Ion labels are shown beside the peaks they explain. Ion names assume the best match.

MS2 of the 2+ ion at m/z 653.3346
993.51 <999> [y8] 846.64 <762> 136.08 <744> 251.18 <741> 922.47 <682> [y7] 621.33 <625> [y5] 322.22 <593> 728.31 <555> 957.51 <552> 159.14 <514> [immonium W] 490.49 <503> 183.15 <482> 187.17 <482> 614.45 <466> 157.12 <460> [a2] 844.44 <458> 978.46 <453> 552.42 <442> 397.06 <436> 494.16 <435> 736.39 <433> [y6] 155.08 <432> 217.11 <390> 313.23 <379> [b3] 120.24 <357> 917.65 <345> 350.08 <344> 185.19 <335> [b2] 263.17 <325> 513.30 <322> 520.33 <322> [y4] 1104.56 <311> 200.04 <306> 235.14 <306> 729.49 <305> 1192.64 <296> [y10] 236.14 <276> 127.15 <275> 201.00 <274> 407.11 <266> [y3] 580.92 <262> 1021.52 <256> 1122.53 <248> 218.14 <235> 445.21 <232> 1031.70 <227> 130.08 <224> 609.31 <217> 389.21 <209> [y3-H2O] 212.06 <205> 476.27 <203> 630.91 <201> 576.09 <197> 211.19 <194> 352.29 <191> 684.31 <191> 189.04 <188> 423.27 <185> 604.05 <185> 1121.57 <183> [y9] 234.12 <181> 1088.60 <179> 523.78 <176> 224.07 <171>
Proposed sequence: IAQAWDTLMTR [0.99]
Modifications: none
Precursor mass error: -0.0 ppm
Explained intensity: 25%

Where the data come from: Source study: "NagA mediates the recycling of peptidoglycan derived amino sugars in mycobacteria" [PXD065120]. Taxon: Mycolicibacterium smegmatis. Recorded for this sample: material: whole cells; medium: Middlebrook 7H9; time: mid-exponential phase (OD600 0.8); genotype: wild type. Cleaved with trypsin. Mass spectrometer: Orbitrap Fusion. Low-resolution MS/MS; allow 0.5 m/z on fragment masses.